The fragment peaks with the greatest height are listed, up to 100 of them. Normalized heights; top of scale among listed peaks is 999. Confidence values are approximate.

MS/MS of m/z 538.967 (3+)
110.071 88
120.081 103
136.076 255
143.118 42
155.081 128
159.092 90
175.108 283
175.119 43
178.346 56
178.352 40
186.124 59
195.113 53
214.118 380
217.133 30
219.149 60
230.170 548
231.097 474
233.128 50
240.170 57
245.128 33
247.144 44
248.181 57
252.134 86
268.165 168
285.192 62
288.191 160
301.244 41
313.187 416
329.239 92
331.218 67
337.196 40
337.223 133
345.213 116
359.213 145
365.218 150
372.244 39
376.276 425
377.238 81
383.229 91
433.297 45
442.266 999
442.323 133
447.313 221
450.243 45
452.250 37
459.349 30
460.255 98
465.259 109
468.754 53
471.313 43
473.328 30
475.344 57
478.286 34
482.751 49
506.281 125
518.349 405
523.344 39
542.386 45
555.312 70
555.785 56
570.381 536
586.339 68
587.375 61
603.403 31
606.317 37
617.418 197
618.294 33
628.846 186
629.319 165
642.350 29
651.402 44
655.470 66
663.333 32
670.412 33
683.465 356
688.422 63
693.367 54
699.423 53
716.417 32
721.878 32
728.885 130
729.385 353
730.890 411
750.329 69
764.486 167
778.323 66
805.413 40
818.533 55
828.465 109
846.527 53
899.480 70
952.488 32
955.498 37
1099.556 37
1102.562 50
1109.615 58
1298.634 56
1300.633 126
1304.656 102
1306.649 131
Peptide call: (tmt)-EFPIPEQFK(tmt) + a sodium ion in place of a proton (+21.982 Da) (site open)
Est. probability: 40%
Not ruled out: another sequence or form, 60%
Observed mass: 1613.879 Da
Labelled peaks: 376.276 [y1], 523.344 [y2], 651.402 [y3], 899.480 [y5], 450.243 [y5^2], 1109.615 [y7], 555.312 [y7^2], 628.846 [y8^2], 359.213 [b1], 506.281 [b2], 716.417 [b4], 331.218 [a1], 478.286 [a2], 688.422 [a4], 120.081 [Imm-F], 230.170 [intact tag]

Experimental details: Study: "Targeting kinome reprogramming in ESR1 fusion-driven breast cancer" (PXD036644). Species listed for the study: Homo sapiens and Mus musculus. Sample details: material: patient-derived xenograft tumor; clinical group: ER-positive breast cancer; fraction: 05. Proteins were cut into peptides with trypsin. Fragment spectra were generated by HCD and measured on LTQ Orbitrap.